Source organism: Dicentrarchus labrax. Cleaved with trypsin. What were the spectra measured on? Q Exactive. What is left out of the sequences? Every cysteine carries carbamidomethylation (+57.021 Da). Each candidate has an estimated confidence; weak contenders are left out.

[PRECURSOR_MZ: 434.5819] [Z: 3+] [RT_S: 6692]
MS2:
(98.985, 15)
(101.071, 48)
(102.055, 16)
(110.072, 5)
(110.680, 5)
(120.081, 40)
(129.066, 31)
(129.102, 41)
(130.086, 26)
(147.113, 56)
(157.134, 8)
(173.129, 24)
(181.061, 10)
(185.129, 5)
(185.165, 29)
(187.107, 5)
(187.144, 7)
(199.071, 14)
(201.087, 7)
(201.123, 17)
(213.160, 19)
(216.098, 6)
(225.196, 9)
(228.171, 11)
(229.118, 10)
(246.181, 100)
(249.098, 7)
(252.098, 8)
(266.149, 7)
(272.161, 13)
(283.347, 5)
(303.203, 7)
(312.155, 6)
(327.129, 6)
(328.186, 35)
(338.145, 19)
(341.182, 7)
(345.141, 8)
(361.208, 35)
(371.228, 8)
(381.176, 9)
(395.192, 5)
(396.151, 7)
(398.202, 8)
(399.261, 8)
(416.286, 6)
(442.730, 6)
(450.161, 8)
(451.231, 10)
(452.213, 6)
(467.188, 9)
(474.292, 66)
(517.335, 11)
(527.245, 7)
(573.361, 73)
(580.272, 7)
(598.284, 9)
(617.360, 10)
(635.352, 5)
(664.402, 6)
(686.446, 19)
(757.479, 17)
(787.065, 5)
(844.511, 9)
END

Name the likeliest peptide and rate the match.
GAESLSALVLDVK [99%]

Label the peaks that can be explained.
{"a2+": 101.071, "E immonium": 102.055, "b2+": 129.066, "y1-H2O+": 129.102, "y1-NH3+": 130.086, "y1+": 147.113, "internal AL-CO": 157.134, "internal SL-CO": 173.129, "internal AL": 185.129, "internal LV-CO": 185.165, "internal AE": 201.087, "internal SL": 201.123, "internal LV": 213.160, "y2-H2O+": 228.171, "internal LD": 229.118, "y2+": 246.181, "internal LSA": 272.161, "b4-H2O+": 327.129, "internal VLD": 328.186, "b4+": 345.141, "y3+": 361.208, "internal SALV": 371.228, "y4+": 474.292, "b6-H2O+": 527.245, "y5+": 573.361, "b7-H2O+": 598.284, "y6+": 686.446, "y7+": 757.479, "y8+": 844.511}

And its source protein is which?
Thymidine phosphorylase (A0A8C4GHW3), residues 219 to 231 (shared; other genes: 1).

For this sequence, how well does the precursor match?
The calculated value is m/z 434.5819, and the resulting error is 0.0 ppm.

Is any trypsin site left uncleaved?
Zero missed sites.

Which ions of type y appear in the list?
y1, y2, y3, y4, y5, y6, y7 and y8.